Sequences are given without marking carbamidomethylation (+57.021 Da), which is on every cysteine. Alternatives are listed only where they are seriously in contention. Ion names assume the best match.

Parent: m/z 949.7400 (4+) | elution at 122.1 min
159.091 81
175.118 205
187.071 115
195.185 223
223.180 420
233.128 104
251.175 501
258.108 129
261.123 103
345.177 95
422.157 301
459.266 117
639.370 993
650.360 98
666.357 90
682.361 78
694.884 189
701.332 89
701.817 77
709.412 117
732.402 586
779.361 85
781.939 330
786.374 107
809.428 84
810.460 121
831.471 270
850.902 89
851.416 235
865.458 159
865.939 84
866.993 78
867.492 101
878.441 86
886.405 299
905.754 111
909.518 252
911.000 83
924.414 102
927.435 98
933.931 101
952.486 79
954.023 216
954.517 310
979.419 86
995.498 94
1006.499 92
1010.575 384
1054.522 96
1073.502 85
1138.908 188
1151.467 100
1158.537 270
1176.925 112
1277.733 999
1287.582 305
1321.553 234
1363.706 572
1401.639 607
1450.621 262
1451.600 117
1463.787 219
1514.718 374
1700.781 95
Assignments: 175.118 [y1], 258.108 [internal GEA], 345.177 [internal AVSS], 459.266 [y4], 639.370 [y12(2+)], 694.884 [y13-H2O(2+)], 701.817 [b12-H2O(2+)], 709.412 [y6], 732.402 [y14(2+)], 781.939 [y15(2+)], 810.460 [y7], 831.471 [y16(2+)], 851.416 [b7], 866.993 [y17(2+)], 867.492 [y17(2+) isotope], 909.518 [y8], 954.023 [y19(2+)], 954.517 [y19(2+) isotope], 1010.575 [y9], 1277.733 [y12], 1463.787 [y14]
Rank 1: (carb)-ILTVEDHYYEGGIGEAVSSAVVGEPGITVTHLAVNR (probable)
Modifications: carbamylation on the N-terminus | Theoretical neutral mass: 3794.9115 Da | Error: +5.1 ppm | Intensity explained: 45%

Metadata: Material from Homo sapiens was analysed. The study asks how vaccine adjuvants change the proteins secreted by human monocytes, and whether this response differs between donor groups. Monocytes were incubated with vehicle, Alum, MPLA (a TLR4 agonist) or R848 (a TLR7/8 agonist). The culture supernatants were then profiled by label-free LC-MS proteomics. The sample: material: monocyte culture supernatant (secretome); method: SDS-PAGE in-gel digest, nanoLC-MS/MS Q Exactive HCD, label-free. The protein sample was treated with trypsin for digestion. Fragmentation method: HCD.